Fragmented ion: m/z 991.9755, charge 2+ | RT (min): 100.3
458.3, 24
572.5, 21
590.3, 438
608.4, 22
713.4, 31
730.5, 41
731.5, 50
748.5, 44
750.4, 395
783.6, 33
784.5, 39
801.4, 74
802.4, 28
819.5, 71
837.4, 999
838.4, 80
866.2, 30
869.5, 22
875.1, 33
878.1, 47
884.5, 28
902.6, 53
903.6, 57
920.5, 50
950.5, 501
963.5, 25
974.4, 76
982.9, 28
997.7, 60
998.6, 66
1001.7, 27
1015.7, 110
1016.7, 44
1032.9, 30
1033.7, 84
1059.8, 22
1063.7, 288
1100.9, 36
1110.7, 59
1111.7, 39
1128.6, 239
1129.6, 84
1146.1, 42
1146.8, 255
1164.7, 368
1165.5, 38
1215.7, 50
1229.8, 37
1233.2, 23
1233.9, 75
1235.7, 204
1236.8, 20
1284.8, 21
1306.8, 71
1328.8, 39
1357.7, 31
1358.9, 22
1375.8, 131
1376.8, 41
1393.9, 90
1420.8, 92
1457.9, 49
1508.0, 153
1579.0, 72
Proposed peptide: SFGLASNAATLISC(cam)PTC(cam)GR, firm, 99%
Modifications: carbamidomethylation on C14 and carbamidomethylation on C17; Calculated mass: 1981.9350 Da; Matched intensity: 82%; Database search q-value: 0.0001; Measured neutral mass: 1981.936 Da; Order not shown by the fragments: S1-F2, G3-L4, P15-R19
Identified fragments:
b5-H2O 458.3
y5 590.3
b8-H2O 730.5
b8-NH3 731.5
b8 748.5
y6 750.4
b9-H2O 801.4
b9-H2O iso1 802.4
b9 819.5
y7 837.4
y7 iso1 838.4
y17²⁺ 875.1
b10-H2O 902.6
b10-NH3 903.6
b10 920.5
y8 950.5
b11-H2O 1015.7
b11 1033.7
y9 1063.7
b12-H2O 1128.6
b12-H2O iso1 1129.6
b12 1146.8
y10 1164.7
y10 iso1 1165.5
b13 1233.9
y11 1235.7
y11 iso1 1236.8
y12 1306.8
b14-H2O 1375.8
b14 1393.9
y13 1420.8
y14 1508.0
y15 1579.0

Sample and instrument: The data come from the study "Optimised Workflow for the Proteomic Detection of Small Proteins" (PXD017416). Organism(s): Bacillus subtilis subsp. subtilis str. 168. Digestion protease: trypsin. The method of fragmentation was CID. The fragment scans are low resolution (about ±0.5 m/z).